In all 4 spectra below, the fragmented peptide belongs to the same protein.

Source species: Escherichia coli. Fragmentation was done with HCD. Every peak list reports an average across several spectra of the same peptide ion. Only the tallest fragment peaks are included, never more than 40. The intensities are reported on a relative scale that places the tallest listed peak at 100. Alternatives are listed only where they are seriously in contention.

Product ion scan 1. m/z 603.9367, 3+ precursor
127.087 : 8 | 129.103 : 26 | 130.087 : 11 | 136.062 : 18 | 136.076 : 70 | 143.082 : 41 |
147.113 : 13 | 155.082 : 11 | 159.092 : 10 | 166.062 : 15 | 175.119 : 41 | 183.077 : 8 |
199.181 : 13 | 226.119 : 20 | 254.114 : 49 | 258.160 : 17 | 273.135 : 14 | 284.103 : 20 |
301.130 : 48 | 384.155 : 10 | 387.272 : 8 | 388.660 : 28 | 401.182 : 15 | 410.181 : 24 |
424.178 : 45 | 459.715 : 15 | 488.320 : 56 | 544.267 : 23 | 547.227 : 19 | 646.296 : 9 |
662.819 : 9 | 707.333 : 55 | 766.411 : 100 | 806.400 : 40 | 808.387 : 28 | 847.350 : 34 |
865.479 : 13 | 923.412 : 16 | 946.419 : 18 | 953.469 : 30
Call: YHPHGDS[+79.9663]AVYDTIVR
Estimated confidence: 0.99
Close rivals: none close
Fragment ions: 175.119 y1 | 387.272 y3 | 488.320 y4 | 766.411 y6 | 865.479 y7 | 301.130 b2 | 388.660 b7-H3PO4 2+ | 847.350 b8-H3PO4 | 424.178 b8-H3PO4 2+ | 946.419 b9-H3PO4 | 273.135 a2 | 136.076 imm. Y

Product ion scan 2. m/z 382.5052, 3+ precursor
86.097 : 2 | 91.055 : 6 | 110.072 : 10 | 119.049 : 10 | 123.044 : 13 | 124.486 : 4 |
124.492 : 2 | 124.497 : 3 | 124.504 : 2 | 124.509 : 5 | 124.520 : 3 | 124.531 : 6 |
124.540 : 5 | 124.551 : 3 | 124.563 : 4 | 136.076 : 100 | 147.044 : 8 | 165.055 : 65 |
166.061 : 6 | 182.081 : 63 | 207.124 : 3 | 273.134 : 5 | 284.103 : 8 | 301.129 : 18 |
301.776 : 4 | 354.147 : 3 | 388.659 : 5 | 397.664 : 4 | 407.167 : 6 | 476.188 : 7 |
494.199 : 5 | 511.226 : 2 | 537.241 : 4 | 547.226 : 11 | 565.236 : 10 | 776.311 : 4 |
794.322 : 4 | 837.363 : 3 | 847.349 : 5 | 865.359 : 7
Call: YHPHGDSAVY
Estimated confidence: 0.99
Close rivals: none close
Fragment ions: 182.081 y1 | 301.129 b2 | 354.147 b6 2+ | 794.322 b7 | 397.664 b7 2+ | 865.359 b8 | 776.311 b7-H2O | 388.659 b7-H2O 2+ | 847.349 b8-H2O | 273.134 a2 | 837.363 a8 | 407.167 int(PHGD) | 494.199 int(PHGDS) | 565.236 int(PHGDSA) | 110.072 imm. H | 136.076 imm. Y

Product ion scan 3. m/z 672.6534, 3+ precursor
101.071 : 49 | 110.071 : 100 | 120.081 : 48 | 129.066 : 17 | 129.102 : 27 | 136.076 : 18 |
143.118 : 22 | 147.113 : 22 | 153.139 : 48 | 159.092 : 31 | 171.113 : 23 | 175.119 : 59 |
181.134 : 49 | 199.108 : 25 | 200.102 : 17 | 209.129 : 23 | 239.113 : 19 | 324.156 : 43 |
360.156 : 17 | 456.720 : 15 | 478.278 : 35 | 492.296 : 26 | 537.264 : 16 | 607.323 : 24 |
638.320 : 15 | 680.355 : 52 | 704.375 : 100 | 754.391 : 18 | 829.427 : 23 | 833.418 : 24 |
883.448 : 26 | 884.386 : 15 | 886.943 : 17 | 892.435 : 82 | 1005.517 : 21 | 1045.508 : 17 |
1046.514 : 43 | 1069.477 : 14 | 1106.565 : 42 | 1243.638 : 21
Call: AGDDAAR[+0.9840]PEWLEPEFGVR
Estimated confidence: 0.99
Close rivals: none close
Fragment ions: 175.119 y1 | 478.278 y4 | 607.323 y5 | 704.375 y6 | 833.418 y7 | 829.427 y14 2+ | 886.943 y15 2+ | 129.066 b2 | 884.386 b9 | 1243.638 y10-H2O | 101.071 a2 | 120.081 imm. F | 159.092 imm. W

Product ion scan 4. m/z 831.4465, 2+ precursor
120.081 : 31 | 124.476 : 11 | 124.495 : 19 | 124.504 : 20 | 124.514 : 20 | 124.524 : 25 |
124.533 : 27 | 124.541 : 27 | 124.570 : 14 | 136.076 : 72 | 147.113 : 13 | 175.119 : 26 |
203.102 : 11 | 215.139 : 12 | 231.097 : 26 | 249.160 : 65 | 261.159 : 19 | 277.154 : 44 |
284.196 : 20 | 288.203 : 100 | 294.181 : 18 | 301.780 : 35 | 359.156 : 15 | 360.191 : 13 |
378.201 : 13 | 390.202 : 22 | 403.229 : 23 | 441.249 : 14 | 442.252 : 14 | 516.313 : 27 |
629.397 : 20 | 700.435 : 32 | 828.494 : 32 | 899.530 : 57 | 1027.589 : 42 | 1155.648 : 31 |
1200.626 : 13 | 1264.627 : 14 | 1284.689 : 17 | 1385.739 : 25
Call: YLTEQQAQAILDLR
Estimated confidence: 0.99
Close rivals: none close
Fragment ions: 175.119 y1 | 288.203 y2 | 403.229 y3 | 516.313 y4 | 629.397 y5 | 700.435 y6 | 828.494 y7 | 899.530 y8 | 1027.589 y9 | 1155.648 y10 | 1284.689 y11 | 1385.739 y12 | 277.154 b2 | 378.201 b3 | 360.191 b3-H2O | 249.160 a2 | 203.102 int(TE-CO) | 215.139 int(LT) | 231.097 int(TE) | 359.156 int(TEQ) | 136.076 imm. Y

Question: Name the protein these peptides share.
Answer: DNA gyrase subunit A (gyrA, P0AES4).

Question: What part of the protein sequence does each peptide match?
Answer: YHPHGDSAVY (77-86), YHPHGDSAVYDTIVR (77-91), AGDDAARPEWLEPEFGVR (427-444), YLTEQQAQAILDLR (449-462).

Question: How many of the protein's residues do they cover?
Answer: A total of 47 of 875 residues (5%).